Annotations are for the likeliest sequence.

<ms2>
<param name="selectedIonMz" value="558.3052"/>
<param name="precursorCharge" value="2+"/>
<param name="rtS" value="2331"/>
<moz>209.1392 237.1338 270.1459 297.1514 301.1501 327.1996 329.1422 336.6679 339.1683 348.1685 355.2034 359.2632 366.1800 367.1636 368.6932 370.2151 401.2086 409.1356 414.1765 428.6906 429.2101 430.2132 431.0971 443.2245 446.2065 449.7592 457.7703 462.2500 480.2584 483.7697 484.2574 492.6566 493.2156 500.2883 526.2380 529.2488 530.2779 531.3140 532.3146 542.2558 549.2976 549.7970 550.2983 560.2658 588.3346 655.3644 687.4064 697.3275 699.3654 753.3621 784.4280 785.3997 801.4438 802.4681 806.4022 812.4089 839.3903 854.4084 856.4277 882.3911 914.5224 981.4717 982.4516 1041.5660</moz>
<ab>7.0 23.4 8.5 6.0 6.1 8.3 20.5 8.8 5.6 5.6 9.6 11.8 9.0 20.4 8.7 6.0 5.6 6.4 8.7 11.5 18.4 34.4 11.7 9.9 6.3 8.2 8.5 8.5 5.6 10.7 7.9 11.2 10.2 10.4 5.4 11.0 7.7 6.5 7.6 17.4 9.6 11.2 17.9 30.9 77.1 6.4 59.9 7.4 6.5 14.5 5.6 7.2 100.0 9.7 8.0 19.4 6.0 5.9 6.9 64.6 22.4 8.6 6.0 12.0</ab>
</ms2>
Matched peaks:
359.2632	y3
531.3140	y5
588.3346	y6
687.4064	y7
801.4438	y8
914.5224	y9
457.7703	y9^2
429.2101	b4
856.4277	b9
784.4280	y8-17
297.1514	b3-18
839.3903	b9-17
549.2976	precursor-18^2
549.7970	precursor-17^2
Match: SNINVGGDVIK (very high, 99%)
Modified residues: none; Molecular formula: C47H82N14O17; Calculated mass: 1114.5982 Da; Species: Flavobacterium johnsoniae; Neutral mass: 1114.596 Da

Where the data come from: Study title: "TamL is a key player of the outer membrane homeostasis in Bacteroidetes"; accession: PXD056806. The origin of the sample is Flavobacterium johnsoniae. The sample: medium: CYE medium. enzyme=trypsin. Source instrument: timsTOF Pro.